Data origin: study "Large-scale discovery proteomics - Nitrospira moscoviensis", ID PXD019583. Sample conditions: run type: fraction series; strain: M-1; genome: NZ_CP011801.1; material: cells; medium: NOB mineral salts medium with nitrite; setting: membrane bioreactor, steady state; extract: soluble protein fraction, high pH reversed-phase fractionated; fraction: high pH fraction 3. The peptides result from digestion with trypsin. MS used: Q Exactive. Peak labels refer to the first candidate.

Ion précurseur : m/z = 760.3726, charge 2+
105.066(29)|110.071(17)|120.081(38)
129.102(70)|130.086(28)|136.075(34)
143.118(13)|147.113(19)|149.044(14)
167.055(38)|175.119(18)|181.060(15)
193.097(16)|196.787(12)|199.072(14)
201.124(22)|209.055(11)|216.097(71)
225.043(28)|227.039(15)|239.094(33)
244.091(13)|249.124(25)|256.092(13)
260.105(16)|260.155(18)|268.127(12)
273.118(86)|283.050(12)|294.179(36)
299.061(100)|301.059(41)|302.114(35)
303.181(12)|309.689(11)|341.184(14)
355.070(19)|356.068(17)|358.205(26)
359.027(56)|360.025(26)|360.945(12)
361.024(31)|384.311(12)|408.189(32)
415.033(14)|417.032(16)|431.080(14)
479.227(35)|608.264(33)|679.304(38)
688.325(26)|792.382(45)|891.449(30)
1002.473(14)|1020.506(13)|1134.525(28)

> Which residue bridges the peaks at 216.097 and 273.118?
The two peaks differ by 57.021; this matches glycine (G), residue mass 57.021.

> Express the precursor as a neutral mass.
1518.731 Da; that is (m/z − 1.00728) times 2.

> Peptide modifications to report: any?
Yes, it has carbamidomethylation on C12.

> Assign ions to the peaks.
mz,ion
147.113,y1
408.189,y3
479.227,y4
608.264,y5
679.304,y6
792.382,y7
891.449,y8
1020.506,y9
1134.525,y10
216.097,b2
273.118,b3
129.102,y1-H2O
130.086,y1-NH3
1002.473,y9-H2O
199.072,b2-NH3
256.092,b3-NH3

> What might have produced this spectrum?
- SQGINEVLAEAC(cam)TK (99%)

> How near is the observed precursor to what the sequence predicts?
The deviation from the calculated m/z of 760.3747 is -2.7 ppm.

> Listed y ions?
y1, y3, y4, y5, y6, y7, y8, y9 and y10.

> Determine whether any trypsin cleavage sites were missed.
None present.

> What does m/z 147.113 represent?
That peak, m/z 147.113, is y1: the last residue (K), charge 1+.